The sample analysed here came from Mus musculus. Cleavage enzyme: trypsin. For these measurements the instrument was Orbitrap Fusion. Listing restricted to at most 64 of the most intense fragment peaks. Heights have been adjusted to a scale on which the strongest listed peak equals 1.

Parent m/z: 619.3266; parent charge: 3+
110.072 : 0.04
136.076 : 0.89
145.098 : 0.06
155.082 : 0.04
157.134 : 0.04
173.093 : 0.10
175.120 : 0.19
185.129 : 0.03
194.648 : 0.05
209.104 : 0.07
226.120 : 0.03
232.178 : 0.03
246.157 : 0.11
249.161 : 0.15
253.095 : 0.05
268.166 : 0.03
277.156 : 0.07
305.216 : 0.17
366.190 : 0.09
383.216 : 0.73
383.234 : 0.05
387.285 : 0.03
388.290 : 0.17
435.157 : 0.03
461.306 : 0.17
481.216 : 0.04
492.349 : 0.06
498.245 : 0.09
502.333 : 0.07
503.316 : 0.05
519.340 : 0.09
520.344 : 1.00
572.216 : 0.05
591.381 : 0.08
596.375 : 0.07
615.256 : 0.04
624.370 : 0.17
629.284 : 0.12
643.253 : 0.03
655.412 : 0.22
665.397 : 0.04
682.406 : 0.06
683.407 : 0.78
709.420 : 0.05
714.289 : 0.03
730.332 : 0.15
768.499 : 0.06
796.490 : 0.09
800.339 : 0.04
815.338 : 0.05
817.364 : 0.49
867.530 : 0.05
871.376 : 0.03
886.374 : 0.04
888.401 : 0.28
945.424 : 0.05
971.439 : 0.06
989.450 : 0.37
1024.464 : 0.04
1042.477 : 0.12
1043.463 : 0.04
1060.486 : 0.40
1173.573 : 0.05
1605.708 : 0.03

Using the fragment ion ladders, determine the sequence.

In neutral form, the 3+ precursor at m/z 619.3266 has a mass of 1854.958 Da.

y ladder (C-terminus first), start = water + proton (19.018):
y1 175.120: +156.102 = R
y2 246.157: +71.037 = A
y3 383.216: +137.059 = H
y4 498.245: +115.029 = D
y5 629.284: +131.039 = M
y6 730.332: +101.048 = T
y7 817.364: +87.032 = S
y8 888.401: +71.037 = A
y9 989.450: +101.049 = T
y10 1060.486: +71.036 = A
y11 1173.573: +113.087 = L/I
Mass difference, last y ion to MH+: 682.39 = residues left unassigned

The b ladder begins at 1.007 (a proton) and is read from the N-terminus:
b2 520.344: +519.337 = a gap that may be K(+304.21) + S (this step gives no order)
b3 683.407: +163.063 = Y
b4 796.490: +113.083 = L/I
b5 867.530: +71.040 = A

So far the sequence reads <519.337>YLATASTMDHAR, with masses in place of the unread parts. Mass does not tell L from I, so L stands for either.

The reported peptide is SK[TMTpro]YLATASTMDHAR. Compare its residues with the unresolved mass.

519.337 = SK[TMTpro] (calculated 519.334)
The whole peptide comes to 1854.958 Da, against 1854.958 measured.

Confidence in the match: 99%
Assigned peaks: 175.120 is y1, 246.157 is y2, 383.216 is y3, 498.245 is y4, 629.284 is y5, 730.332 is y6, 817.364 is y7, 888.401 is y8, 989.450 is y9, 1060.486 is y10, 1173.573 is y11, 520.344 is b2, 683.407 is b3, 796.490 is b4, 867.530 is b5, 366.190 is y3-NH3, 481.216 is y4-NH3, 800.339 is y7-NH3, 871.376 is y8-NH3, 971.439 is y9-H2O, 1042.477 is y10-H2O, 1043.463 is y10-NH3, 502.333 is b2-H2O, 503.316 is b2-NH3, 665.397 is b3-H2O, 492.349 is a2, 655.412 is a3, 768.499 is a4, 145.098 is internal-AT-CO, 155.082 is internal-AT-H2O, 157.134 is internal-LA-CO, 173.093 is internal-AT, 185.129 is internal-LA, 209.104 is internal-HA, 249.161 is internal-YL-CO, 253.095 is internal-DH, 277.156 is internal-YL, 435.157 is internal-STMD, 596.375 is internal-K[TMTpro]Y, 110.072 is imm H, 136.076 is imm Y, 305.216 is cleaved tag